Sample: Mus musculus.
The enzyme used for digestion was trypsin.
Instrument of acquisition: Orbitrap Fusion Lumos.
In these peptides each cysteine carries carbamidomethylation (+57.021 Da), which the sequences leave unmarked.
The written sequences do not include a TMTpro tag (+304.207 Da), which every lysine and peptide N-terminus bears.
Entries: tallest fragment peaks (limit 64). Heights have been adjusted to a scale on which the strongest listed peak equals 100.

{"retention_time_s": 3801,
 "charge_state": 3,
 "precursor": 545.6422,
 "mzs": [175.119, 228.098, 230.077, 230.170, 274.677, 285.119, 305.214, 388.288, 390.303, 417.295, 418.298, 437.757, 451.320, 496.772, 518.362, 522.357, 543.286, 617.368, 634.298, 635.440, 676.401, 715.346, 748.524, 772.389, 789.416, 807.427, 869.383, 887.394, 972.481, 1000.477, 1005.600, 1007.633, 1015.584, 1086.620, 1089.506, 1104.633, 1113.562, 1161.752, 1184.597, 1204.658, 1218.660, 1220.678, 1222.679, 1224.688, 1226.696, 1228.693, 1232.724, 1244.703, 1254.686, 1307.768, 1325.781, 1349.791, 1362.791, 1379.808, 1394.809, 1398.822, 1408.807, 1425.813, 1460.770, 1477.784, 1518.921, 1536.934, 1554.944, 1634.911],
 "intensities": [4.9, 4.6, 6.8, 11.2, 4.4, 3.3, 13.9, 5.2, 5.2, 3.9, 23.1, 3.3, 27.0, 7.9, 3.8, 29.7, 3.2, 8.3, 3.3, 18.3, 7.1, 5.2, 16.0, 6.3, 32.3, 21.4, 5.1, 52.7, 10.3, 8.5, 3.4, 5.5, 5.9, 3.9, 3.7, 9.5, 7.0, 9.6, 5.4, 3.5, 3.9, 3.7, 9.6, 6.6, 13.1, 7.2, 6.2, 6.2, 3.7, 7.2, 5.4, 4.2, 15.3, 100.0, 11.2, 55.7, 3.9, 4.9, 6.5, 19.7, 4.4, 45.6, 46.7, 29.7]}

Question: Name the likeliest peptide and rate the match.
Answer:
* SRS(ph)GDILAK, 95%

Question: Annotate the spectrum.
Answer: {"y1": 451.320, "y2": 522.357, "y3": 635.440, "y4": 748.524, "b2^2+": 274.677, "b3": 715.346, "b5": 887.394, "b6": 1000.477, "b7": 1113.562, "b8": 1184.597, "b3-H3PO4": 617.368, "b5-H3PO4": 789.416, "b5-H2O": 869.383, "b7-H3PO4": 1015.584, "b8-H3PO4": 1086.620, "a6": 972.481, "precursor": 1634.911, "intact tag": 305.214}

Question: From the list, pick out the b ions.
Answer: b2, b3, b5, b6, b7 and b8.